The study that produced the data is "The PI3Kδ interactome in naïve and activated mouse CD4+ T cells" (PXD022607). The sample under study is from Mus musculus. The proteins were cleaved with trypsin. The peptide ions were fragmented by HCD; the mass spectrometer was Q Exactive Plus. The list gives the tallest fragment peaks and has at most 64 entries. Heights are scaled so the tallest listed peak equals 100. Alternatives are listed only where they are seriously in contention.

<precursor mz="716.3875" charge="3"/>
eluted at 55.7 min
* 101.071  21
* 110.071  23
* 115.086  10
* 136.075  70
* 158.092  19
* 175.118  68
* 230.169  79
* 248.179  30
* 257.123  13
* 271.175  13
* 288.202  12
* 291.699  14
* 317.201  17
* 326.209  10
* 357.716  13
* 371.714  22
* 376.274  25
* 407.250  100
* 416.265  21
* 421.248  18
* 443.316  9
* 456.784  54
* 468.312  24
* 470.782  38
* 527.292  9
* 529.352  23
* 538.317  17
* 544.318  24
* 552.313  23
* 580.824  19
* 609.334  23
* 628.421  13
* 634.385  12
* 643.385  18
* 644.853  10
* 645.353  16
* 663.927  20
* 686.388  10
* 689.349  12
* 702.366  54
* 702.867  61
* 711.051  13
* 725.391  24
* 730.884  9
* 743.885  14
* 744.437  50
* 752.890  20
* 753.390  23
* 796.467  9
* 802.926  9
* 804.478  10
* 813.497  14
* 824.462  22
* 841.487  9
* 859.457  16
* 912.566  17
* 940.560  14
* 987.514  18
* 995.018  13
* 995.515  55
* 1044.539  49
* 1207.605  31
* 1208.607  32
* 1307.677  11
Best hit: [TMT6plex]-VRPC[Carbamidomethyl]VVYGGADTVQQIR
Confidence in the match: 99%
PTMs: a TMT 6/10/11-plex tag on the N-terminus and carbamidomethylation on C4
Chemical formula: C90[13C]4H156N27[15N]O27S
Calculated monoisotopic mass: 2146.1520 Da
Explained intensity: 65%
From protein: ATP-dependent RNA helicase DDX3Y (Ddx3y, Q62095)
Protein's organism: Mus musculus
Measured neutral mass: 2146.141 Da
Order not shown by the fragments: V1-P3
Identified fragments: 101.071 [imm. Q], 136.075 [imm. Y], 158.092 [y(1)-NH3], 175.118 [y(1)], 230.169 [intact tag], 257.123 [QQ internal], 271.175 [y(2)-NH3], 288.202 [y(2)], 291.699 [b(3)++], 371.714 [b(4)++], 416.265 [y(3)], 421.248 [b(5)++], 468.312 [b(2)-NH3], 470.782 [b(6)++], 527.292 [y(4)-NH3], 544.318 [y(4)], 552.313 [b(7)++], 580.824 [b(8)++], 609.334 [b(9)++], 643.385 [y(5)], 644.853 [b(10)++], 702.366 [b(11)++], 702.867 [b(11)++ iso1], 725.391 [b(4)-NH3], 743.885 [b(12)-H2O++], 744.437 [y(6)], 752.890 [b(12)++], 753.390 [b(12)++ iso1], 813.497 [a(5)], 824.462 [b(5)-NH3], 841.487 [b(5)], 859.457 [y(7)], 912.566 [a(6)], 940.560 [b(6)], 987.514 [y(9)], 1044.539 [y(10)], 1207.605 [y(11)], 1208.607 [y(11) iso1]